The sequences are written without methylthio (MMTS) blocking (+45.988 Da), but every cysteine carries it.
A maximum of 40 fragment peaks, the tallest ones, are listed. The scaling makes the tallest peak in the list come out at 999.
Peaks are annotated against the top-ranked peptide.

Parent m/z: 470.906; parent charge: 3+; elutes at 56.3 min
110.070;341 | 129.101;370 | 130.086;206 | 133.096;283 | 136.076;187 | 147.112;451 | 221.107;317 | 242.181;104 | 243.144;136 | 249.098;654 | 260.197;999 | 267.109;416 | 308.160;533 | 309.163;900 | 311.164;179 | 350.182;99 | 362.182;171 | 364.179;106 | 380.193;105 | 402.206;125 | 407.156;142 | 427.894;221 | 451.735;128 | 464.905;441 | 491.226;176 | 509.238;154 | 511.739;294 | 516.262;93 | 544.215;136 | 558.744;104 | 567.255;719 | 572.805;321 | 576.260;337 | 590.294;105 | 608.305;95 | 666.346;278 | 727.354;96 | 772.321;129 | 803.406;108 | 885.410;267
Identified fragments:
mz,ion
147.11,y1 +K
260.20,y2 +L
666.35,y5 +YQD
803.41,y6 +H
402.21,y6++
516.26,y8++ +EV
572.81,y9++ +L
427.89,y10+++ +H
267.11,b2 +EH
380.19,b3 +L
509.24,b4 +E
608.31,b5 +V
576.26,b9++
129.10,y1-H2O
130.09,y1-NH3
249.10,b2-H2O
362.18,b3-H2O
491.23,b4-H2O
590.29,b5-H2O
727.35,b6-H2O
364.18,b6-H2O++
567.26,b9-H2O++
464.91,precursor-H2O+++
407.16,int. YQD
544.22,int. HYQD
110.07,H immonium
136.08,Y immonium
Peptide call: EHLEVHYQDLK
Estimated probability: 0.99
Other contenders: none in contention
Mods: none
Elemental formula: C63H95N17O20
Calculated mass: 1409.6939 Da
Matched intensity: 69%
Cleavages seen: 8 of 10
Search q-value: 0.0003

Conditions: Sampled organism(s): Heligmosomoides polygyrus bakeri. Conditions of this sample: material: excretory-secretory products; time: L4 stage (6 days post infection). Cleaved with trypsin. Acquired on LTQ Orbitrap Elite.